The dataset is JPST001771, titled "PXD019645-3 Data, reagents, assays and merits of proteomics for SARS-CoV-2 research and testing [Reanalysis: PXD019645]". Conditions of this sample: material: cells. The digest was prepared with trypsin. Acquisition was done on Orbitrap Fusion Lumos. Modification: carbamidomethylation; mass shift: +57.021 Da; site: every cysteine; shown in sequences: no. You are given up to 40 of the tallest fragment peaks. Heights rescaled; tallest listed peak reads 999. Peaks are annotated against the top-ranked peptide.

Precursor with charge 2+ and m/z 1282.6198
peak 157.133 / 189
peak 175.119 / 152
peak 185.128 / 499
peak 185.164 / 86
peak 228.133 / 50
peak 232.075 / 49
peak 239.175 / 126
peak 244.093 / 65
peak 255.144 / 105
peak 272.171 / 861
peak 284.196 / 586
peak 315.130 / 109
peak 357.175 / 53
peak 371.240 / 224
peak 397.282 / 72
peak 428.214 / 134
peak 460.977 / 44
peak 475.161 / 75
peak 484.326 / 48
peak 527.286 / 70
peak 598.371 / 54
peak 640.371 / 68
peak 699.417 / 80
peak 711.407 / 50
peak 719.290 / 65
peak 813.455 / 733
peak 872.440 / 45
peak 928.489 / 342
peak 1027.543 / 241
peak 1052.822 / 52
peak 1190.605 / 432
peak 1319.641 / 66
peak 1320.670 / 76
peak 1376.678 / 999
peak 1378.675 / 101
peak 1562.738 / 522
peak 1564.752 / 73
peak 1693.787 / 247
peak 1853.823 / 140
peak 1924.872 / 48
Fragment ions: 175.119 [y1], 272.171 [y2], 371.240 [y3], 484.326 [y4], 598.371 [y5], 699.417 [y6], 813.455 [y7], 928.489 [y8], 1027.543 [y9], 1190.605 [y10], 1319.641 [y11], 1376.678 [y12], 1562.738 [y13], 1693.787 [y14], 1853.823 [y15], 1924.872 [y16], 185.128 [b2], 284.196 [b3], 397.282 [b4], 640.371 [b7], 711.407 [b8], 255.144 [y2-NH3], 157.133 [a2], 228.133 [int NL], 232.075 [int AC], 244.093 [int GGE], 315.130 [int GGEA], 357.175 [int IGGE]
Proposed peptides:
- ALVIGGEACMWGEYVDNTNLVPR | 99%
Modified residues: only the fixed ones
Formula: C112H174N30O35S2
Monoisotopic mass: 2563.2199 Da
Share of listed intensity explained: 88%
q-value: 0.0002